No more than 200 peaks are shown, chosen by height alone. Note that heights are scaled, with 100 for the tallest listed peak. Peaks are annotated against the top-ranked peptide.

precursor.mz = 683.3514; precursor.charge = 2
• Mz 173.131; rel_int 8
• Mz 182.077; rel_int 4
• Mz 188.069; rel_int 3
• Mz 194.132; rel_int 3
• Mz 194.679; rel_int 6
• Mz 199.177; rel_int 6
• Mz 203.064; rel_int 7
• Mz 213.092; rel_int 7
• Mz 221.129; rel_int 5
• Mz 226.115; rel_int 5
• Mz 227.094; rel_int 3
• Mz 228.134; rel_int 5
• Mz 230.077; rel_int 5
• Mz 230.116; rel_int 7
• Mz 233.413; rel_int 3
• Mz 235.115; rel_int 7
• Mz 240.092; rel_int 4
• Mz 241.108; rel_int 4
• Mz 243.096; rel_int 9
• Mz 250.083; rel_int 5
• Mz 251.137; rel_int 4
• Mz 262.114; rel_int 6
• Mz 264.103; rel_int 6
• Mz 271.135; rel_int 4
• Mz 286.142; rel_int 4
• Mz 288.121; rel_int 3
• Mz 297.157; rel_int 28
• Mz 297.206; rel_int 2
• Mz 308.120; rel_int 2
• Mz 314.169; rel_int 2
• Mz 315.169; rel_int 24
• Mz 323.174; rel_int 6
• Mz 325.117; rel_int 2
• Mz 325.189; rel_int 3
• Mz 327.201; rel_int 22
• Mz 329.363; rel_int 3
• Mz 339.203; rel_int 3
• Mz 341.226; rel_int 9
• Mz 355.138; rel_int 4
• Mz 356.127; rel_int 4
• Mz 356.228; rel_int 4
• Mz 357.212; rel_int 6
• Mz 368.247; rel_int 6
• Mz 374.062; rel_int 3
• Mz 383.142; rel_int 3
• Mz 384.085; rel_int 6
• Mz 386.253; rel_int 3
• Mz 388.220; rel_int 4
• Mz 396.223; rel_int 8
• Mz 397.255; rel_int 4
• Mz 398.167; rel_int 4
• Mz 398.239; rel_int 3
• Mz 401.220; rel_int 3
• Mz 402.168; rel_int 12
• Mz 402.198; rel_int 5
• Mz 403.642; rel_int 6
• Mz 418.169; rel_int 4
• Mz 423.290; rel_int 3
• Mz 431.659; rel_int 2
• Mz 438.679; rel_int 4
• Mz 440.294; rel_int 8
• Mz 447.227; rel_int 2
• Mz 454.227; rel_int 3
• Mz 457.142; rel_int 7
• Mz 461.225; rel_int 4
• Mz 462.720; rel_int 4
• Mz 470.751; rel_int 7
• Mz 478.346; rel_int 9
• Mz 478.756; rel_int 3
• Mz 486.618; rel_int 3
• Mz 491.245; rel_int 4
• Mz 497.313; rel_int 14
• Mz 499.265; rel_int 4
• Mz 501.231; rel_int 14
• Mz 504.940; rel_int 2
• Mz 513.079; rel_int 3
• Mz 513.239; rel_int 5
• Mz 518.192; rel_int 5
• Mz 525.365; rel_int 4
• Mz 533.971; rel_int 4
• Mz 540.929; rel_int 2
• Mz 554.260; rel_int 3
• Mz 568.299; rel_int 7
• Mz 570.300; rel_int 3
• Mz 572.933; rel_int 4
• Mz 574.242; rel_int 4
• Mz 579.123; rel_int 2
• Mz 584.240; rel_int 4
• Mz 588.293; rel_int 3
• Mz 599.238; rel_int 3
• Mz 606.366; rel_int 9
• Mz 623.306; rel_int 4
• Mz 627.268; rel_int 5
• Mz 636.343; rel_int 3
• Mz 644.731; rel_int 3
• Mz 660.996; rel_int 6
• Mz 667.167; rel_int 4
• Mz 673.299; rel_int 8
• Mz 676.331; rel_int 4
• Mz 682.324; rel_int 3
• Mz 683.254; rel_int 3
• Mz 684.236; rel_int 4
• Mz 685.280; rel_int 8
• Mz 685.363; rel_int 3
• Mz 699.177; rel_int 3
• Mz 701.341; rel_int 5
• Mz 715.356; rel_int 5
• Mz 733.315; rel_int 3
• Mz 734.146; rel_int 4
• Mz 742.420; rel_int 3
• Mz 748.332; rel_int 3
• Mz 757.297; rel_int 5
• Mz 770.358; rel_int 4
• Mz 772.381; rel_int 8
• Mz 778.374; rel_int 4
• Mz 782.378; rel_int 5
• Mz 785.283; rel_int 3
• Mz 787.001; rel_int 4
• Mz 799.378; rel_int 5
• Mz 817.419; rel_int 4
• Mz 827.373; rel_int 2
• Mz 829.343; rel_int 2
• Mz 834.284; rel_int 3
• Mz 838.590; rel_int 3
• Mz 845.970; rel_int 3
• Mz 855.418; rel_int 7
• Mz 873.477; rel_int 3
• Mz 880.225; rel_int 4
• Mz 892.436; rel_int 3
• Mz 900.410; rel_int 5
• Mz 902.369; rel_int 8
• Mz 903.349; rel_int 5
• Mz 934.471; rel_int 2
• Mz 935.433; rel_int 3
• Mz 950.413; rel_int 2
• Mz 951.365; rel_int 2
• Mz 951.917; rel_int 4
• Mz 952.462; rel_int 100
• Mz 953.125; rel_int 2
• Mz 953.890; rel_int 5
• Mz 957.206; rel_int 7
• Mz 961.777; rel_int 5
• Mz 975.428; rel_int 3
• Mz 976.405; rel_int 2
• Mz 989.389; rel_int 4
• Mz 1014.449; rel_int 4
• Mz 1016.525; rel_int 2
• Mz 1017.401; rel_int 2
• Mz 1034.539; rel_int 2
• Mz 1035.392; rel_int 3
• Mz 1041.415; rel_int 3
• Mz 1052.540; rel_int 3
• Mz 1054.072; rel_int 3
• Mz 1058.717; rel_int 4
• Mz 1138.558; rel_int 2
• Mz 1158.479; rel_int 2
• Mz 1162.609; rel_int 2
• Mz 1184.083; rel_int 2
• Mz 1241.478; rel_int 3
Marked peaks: y6 at 570.300; y7 +M at 701.341; y9 +GP at 855.418; y10 +P at 952.462; y12 +SV at 1138.558; b3 +AGV at 228.134; b4 +S at 315.169; b7 +VPG at 568.299; y10-18 at 934.471; y10-17 at 935.433; b4-18 at 297.157; b5-18 at 396.223
Ranked matches:
1. AGVSVPGPMGPSGPR (prob. 75%)
Measured neutral mass: 1364.688 Da

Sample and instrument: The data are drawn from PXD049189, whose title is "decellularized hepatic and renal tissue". Species: Mus musculus. Digestion of the proteins employed trypsin. Spectrometer: impact II.